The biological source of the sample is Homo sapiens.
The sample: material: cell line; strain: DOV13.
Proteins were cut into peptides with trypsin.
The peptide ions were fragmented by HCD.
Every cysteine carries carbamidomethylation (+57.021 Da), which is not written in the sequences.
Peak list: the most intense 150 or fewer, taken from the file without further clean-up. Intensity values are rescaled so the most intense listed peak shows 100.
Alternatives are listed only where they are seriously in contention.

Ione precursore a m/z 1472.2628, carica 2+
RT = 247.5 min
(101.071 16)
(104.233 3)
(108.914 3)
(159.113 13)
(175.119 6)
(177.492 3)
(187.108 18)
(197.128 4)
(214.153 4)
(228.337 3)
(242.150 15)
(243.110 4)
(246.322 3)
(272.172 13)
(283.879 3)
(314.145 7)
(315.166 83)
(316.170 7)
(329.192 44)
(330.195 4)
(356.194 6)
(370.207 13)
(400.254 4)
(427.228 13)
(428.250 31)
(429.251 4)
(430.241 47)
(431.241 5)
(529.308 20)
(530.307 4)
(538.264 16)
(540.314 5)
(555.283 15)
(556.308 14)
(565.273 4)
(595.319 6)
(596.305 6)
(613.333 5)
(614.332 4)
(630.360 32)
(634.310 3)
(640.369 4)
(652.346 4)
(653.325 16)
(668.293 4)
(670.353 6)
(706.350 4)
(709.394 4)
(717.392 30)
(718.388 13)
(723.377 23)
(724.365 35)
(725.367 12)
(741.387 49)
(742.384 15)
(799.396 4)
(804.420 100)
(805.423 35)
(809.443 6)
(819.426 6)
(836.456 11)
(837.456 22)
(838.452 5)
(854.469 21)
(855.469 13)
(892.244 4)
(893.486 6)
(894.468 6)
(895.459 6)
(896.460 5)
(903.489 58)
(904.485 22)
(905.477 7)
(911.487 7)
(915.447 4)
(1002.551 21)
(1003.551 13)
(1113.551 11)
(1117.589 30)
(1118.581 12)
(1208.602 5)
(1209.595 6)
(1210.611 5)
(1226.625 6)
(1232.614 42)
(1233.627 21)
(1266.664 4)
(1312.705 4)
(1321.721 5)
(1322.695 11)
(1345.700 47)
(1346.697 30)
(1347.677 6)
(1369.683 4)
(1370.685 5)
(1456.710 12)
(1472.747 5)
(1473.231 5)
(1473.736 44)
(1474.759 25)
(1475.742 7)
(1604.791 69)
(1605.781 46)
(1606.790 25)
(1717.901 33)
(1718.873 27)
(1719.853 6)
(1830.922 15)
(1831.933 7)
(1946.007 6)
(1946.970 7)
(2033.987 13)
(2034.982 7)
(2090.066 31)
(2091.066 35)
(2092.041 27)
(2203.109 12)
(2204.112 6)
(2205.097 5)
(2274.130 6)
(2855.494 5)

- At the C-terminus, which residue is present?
  The residue is arginine (R).

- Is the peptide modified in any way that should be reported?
  The answer is no.

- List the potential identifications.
  SVQIQNALGSDIIMQLDDVVSSTVTGPR
Match confidence: 99%

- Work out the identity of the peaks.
  804.420 (y8); 315.166 (b3); 1604.791 (y15); 903.489 (y9); 741.387 (b7); 430.241 (y4); 1345.700 (y13); 1605.781 (y15 13C); 329.192 (y3); 1232.614 (y12); 2091.066 (y20 13C); 724.365 (b7-NH3); 805.423 (y8 13C); 1717.901 (y16); 630.360 (y6); 428.250 (b4); 2090.066 (y20); 717.392 (y7); 1346.697 (y13 13C); 1117.589 (y11); 1606.790 (y15 13C2); 723.377 (b7-H2O); 904.485 (y9 13C); 837.456 (b8-NH3); 1233.627 (y12 13C); 854.469 (b8); 1002.551 (y10); 529.308 (y5); 187.108 (b2); 101.071 (imm Q); 653.325 (b6-NH3); 742.384 (b7 13C); 242.150 (int(QI)); 556.308 (b5); 1003.551 (y10 13C); 159.113 (a2); 370.207 (int(QIQ)); 855.469 (b8 13C); 427.228 (int(IQNA)); 272.172 (y2); 1456.710 (y14-NH3); 725.367 (b7-NH3 13C); 2203.109 (y21); 1322.695 (b13-NH3); 836.456 (b8-H2O); 1113.551 (b11); 314.145 (int(QNA)); 316.170 (b3 13C); 911.487 (b9); 1226.625 (b12); 175.119 (y1); 1209.595 (b12-NH3); 893.486 (b9-H2O); 2274.130 (y22); 894.468 (b9-NH3); 670.353 (b6); 356.194 (int(IQN)); 1946.007 (y18); 2204.112 (y21 13C); 613.333 (y6-NH3); 1321.721 (b13-H2O); 838.452 (b8-NH3 13C); 1370.685 (y26-NH3++); 431.241 (y4 13C); 530.307 (y5 13C); 243.110 (int(QN)); 214.153 (int(QI-CO)); 400.254 (a4); 330.195 (y3 13C); 429.251 (b4 13C); 652.346 (b6-H2O); 614.332 (y6-NH3 13C)

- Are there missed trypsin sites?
  No missed cleavages.

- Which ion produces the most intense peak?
  m/z 804.420 is identified as y8, representing the last 8 residues (SSTVTGPR), charge 1+.

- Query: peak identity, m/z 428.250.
  The ion observed at m/z 428.250 is b4. It represents the first 4 residues (SVQI), charge 1+.